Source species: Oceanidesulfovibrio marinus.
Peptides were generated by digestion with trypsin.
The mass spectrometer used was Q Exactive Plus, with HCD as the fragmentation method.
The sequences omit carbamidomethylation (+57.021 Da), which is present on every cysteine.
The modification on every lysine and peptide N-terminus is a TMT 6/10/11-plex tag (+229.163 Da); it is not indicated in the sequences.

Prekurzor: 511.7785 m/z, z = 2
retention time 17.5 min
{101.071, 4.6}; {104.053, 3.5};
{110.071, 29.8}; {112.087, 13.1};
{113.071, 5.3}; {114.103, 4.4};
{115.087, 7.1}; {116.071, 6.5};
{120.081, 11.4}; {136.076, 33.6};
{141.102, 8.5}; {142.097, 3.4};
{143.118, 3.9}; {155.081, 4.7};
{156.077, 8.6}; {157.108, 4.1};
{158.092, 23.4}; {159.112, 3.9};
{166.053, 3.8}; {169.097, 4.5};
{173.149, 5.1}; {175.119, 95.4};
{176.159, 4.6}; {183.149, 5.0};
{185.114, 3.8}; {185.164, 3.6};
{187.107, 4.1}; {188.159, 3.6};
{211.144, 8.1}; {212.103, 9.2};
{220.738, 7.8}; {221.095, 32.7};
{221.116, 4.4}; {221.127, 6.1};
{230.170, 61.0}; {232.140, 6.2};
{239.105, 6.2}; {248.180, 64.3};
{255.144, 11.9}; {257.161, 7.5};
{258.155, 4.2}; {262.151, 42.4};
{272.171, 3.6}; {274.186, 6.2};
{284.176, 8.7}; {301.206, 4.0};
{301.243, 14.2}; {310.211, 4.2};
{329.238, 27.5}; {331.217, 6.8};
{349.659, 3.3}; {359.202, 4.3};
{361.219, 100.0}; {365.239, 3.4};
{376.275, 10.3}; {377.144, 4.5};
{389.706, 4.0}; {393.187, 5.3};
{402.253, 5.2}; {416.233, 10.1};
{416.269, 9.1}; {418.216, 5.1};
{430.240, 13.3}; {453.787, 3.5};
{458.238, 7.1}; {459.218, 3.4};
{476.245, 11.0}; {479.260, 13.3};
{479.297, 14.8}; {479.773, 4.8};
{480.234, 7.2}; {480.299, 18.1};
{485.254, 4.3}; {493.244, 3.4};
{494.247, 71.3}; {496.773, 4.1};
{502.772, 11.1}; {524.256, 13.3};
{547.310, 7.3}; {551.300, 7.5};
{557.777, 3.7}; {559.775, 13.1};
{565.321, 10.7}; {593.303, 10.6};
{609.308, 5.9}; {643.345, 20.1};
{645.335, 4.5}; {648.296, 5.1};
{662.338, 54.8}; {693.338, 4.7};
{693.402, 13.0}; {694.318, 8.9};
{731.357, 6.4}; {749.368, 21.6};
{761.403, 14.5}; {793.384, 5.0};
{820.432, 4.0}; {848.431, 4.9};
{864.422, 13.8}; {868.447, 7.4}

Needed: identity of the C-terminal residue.
Residue: arginine (R).

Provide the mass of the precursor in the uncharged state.
1021.542 Da. Working: subtract the proton mass 1.00728 from the m/z, then multiply by 2.

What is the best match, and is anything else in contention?
AETMVSR
Match probability: 0.90

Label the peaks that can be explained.
immonium M = 104.053, immonium R-NH3 = 112.087, y1-H2O = 157.108, y1-NH3 = 158.092, y1 = 175.119, cleaved tag = 230.170, y2 = 262.151, b1 = 301.206, y3 = 361.219, a2 = 402.253, p-H2O^2+ = 502.772, y5 = 593.303, b4 = 662.338, b5 = 761.403, b6 = 848.431

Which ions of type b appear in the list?
b1, b4, b5 and b6.